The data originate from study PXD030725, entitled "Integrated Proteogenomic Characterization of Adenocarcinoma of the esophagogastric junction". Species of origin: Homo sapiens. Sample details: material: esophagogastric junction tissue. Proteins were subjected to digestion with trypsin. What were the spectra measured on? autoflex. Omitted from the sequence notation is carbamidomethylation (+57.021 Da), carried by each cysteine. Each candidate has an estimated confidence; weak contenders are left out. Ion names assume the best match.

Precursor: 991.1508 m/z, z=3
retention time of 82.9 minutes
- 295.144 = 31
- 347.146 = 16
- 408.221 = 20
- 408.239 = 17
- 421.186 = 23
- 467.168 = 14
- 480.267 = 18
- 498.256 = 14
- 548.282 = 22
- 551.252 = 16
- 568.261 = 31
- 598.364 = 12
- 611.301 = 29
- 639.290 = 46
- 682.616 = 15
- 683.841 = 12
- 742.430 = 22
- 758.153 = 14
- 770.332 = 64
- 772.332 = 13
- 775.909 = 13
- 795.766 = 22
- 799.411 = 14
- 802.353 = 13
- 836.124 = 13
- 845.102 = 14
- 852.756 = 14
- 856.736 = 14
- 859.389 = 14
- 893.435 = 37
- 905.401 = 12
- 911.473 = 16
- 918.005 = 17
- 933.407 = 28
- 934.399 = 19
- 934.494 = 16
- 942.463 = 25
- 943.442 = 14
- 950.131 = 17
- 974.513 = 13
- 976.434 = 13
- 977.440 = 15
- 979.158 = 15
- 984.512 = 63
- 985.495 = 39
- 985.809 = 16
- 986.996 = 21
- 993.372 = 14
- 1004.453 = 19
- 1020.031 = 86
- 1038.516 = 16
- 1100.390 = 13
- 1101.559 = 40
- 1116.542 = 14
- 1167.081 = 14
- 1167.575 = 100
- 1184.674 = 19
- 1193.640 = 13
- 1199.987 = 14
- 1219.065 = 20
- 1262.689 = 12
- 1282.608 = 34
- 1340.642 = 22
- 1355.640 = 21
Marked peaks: 742.430 [y6], 799.411 [y13++], 984.512 [y16++ +PIC], 1020.031 [y17++ +A], 1101.559 [y18++ +Y], 1167.081 [y19++ +M], 1282.608 [y21++ +CA], 295.144 [b2 +FF], 408.221 [b3 +L], 568.261 [b4 +C], 639.290 [b5 +A], 770.332 [b6 +M], 933.407 [b7 +Y], 1004.453 [b8 +A], 683.841 [y11-NH3++], 611.301 [a5], 905.401 [a7], 985.495 [prec-NH3+++]
Matches:
  FFLCAMYAPICTLEFLHDPIKPCK (0.90)
Mods: only the fixed ones
Formula: C138H207N31O34S4
Theoretical neutral mass: 2970.4305 Da
Explained intensity: 42%
Cleavages seen: 9 of 23
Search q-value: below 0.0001
Protein: Secreted frizzled-related protein 4 (SFRP4, Q6FHJ7)
Taxon: Homo sapiens
Observed mass: 2970.431 Da